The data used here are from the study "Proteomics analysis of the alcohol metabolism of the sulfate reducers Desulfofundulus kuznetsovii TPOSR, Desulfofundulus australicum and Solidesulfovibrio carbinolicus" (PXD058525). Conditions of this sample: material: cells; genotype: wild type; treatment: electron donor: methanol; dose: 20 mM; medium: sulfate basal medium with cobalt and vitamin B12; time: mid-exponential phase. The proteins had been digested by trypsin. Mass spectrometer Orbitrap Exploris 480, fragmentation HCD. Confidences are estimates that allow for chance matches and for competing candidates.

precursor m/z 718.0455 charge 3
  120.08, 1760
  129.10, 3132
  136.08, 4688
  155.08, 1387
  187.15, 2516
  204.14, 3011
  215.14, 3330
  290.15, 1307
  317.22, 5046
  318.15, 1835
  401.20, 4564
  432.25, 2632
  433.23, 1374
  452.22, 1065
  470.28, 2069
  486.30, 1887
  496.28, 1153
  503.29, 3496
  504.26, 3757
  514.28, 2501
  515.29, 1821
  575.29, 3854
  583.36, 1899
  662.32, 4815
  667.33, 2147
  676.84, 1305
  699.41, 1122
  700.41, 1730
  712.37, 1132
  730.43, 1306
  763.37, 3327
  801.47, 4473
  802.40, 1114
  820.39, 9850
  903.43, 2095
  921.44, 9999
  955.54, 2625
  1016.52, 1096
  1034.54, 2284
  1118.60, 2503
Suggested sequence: NNKLIFAPGYLTGTSAANSGR 0.99
Modified residues: none; Molecular formula: C94H150N28O30; Calculated mass: 2151.1073 Da; Error: +3.4 ppm; Bond coverage: 12 of 20; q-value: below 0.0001; Protein match: Aldehyde ferredoxin oxidoreductase (C3Y92_00790, A0A4V0YQC8); Location: 50-70; Order taken from the database: N1-L4, P8-G9, A17-R21
Marked peaks:
  120.08, 1760 immonium F
  129.10, 3132 unknown
  136.08, 4688 immonium Y
  155.08, 1387 internal PG
  187.15, 2516 internal LT-CO
  204.14, 3011 unknown
  215.14, 3330 internal LT
  290.15, 1307 unknown
  317.22, 5046 unknown
  318.15, 1835 internal PGY
  401.20, 4564 unknown
  432.25, 2632 unknown
  433.23, 1374 unknown
  452.22, 1065 y10-H2O++
  470.28, 2069 b4
  486.30, 1887 unknown
  496.28, 1153 unknown
  503.29, 3496 unknown
  504.26, 3757 y5
  514.28, 2501 unknown
  515.29, 1821 unknown
  575.29, 3854 y6
  583.36, 1899 b5
  662.32, 4815 y7
  667.33, 2147 y14-H2O++
  676.84, 1305 unknown
  699.41, 1122 unknown
  700.41, 1730 unknown
  712.37, 1132 p-NH3+++
  730.43, 1306 b6
  763.37, 3327 y8
  801.47, 4473 b7
  802.40, 1114 unknown
  820.39, 9850 y9
  903.43, 2095 y10-H2O
  921.44, 9999 y10
  955.54, 2625 b9
  1016.52, 1096 y11-H2O
  1034.54, 2284 y11
  1118.60, 2503 b10